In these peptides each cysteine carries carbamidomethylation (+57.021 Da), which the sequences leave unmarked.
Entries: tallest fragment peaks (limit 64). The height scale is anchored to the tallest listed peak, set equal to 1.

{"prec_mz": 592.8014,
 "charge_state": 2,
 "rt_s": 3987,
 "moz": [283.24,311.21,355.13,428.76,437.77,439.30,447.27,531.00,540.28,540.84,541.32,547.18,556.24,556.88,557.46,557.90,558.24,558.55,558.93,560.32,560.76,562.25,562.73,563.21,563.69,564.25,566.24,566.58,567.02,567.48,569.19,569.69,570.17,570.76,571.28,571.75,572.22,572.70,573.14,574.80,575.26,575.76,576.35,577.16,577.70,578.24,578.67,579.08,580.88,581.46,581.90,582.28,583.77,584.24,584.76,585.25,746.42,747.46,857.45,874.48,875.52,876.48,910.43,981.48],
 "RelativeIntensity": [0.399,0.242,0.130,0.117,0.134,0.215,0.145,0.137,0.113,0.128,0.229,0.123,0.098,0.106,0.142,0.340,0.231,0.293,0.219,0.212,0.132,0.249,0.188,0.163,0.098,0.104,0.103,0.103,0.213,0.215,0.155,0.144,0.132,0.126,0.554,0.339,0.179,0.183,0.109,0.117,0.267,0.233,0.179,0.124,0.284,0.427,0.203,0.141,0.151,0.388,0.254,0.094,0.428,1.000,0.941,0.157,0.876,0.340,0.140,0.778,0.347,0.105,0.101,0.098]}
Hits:
1. FYQGEITAAGK (confidence 0.99)
Mods: none; Chemical formula: C54H81N13O17; Theoretical neutral mass: 1183.5873 Da; Error: +0.8 ppm; Explained intensity: 37%; Cleavages seen: 6 of 10; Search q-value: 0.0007; Measured neutral mass: 1183.588 Da; Order not shown by the fragments: F1-Y2, G4-E5, T7-A8, G10-K11
Peak identities: 283.24: a2, 311.21: b2, 439.30: b3, 447.27: y5, 560.32: y6, 584.24: p-H2O²⁺, 584.76: p-NH3²⁺, 746.42: y8, 747.46: y8 M+1, 874.48: y9, 875.52: y9 M+1, 910.43: b8, 981.48: b9

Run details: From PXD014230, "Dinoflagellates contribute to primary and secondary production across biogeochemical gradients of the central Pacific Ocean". Filters extracted with SDS detergent method; 2 µg peptides injected on Dionex RSLCnano with online 2D active modulation, Orbitrap Fusion, MS1 380-1580 m/z at 240K resolution, data-dependent MS2. Experimental condition: organism: marine plankton community; material: particulate biomass on filter; setting: 600 m depth; station: 5. The digestion used trypsin. Spectrometer: Orbitrap Fusion. Expect fragment mass errors of up to 0.5 m/z.